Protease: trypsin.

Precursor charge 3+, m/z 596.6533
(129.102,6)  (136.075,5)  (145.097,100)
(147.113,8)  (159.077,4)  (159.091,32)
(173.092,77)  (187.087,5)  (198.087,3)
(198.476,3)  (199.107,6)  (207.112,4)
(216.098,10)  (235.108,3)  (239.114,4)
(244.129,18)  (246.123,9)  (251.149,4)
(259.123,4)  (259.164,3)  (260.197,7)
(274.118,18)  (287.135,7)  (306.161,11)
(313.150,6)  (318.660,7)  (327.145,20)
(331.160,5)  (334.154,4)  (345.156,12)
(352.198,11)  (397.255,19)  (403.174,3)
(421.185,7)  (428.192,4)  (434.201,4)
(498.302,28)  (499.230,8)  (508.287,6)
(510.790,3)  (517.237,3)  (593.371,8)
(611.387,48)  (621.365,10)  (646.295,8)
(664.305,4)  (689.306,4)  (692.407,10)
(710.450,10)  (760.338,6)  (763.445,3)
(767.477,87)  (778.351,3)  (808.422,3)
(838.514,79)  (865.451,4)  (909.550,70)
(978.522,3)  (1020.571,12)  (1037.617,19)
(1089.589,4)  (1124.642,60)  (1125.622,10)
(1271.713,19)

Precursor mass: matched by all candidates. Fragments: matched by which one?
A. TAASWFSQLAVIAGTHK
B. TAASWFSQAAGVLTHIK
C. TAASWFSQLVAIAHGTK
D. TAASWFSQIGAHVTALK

Answer: B
Number of matched b and y ions: 11 for A, 17 for B, 11 for C and 12 for D.

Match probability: 0.99
Explained peaks:
- 147.113: y1
- 260.197: y2
- 397.255: y3
- 498.302: y4
- 611.387: y5
- 710.450: y6
- 767.477: y7
- 838.514: y8
- 909.550: y9
- 1037.617: y10
- 1124.642: y11
- 1271.713: y12
- 173.092: b2
- 244.129: b3
- 331.160: b4
- 517.237: b5
- 664.305: b6
- 129.102: y1-H2O
- 593.371: y5-H2O
- 510.790: y10-NH3 2+
- 313.150: b4-H2O
- 499.230: b5-H2O
- 646.295: b6-H2O
- 145.097: a2
- 159.077: int(AS)
- 198.087: int(SQ-H2O)
- 207.112: int(FS-CO)
- 216.098: int(SQ)
- 235.108: int(FS)
- 239.114: int(TH)
- 246.123: int(SW-CO)
- 251.149: int(HI)
- 274.118: int(SW)
- 287.135: int(SQA)
- 306.161: int(WF-CO)
- 327.145: int(ASW-H2O)
- 334.154: int(WF)
- 345.156: int(ASW)
- 352.198: int(LTH)
- 403.174: int(SWF-H2O)
- 421.185: int(SWF)
- 434.201: int(FSQA)
- 159.091: immonium W